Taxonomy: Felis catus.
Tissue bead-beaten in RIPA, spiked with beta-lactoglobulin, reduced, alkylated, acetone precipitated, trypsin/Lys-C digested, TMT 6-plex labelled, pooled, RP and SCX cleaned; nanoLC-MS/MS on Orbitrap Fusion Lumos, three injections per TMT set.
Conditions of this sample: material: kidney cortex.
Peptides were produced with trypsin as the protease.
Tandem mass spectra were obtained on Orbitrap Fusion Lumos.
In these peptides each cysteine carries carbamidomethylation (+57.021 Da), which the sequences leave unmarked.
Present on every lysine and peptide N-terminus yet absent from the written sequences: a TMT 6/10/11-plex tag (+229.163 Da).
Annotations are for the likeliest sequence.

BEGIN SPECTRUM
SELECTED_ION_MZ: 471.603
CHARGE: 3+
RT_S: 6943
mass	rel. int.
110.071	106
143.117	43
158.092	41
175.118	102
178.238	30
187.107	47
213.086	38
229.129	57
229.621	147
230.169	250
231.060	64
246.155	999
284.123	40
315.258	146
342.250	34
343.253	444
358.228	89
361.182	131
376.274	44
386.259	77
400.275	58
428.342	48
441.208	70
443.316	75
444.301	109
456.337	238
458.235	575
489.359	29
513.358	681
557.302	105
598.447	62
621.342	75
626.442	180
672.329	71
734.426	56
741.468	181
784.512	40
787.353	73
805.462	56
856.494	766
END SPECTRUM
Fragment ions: y1-NH3 at 158.092, y1 at 175.118, internal PD at 213.086, y2-NH3 at 229.129, y4++ at 229.621, tag ion at 230.169, internal DD at 231.060, y2 at 246.155, internal PDA at 284.123, a1 at 315.258, b1 at 343.253, y3 at 361.182, a2 at 428.342, y4-NH3 at 441.208, b2 at 456.337, y4 at 458.235, b3 at 513.358, y5 at 557.302, a4 at 598.447, b4 at 626.442, y6 at 672.329, b5 at 741.468, y7 at 787.353, b6 at 856.494
Peptide call: LIGIDDVPDAR
Match probability: 99%
Modifications: only the fixed ones | Molecular formula: C59[13C]4H106N15[15N]O20 | Calculated monoisotopic mass: 1411.7874 Da | Bond coverage: 10 of 10 | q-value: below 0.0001 | Precursor neutral mass: 1411.787 Da | Order not fixed by the main ion series: none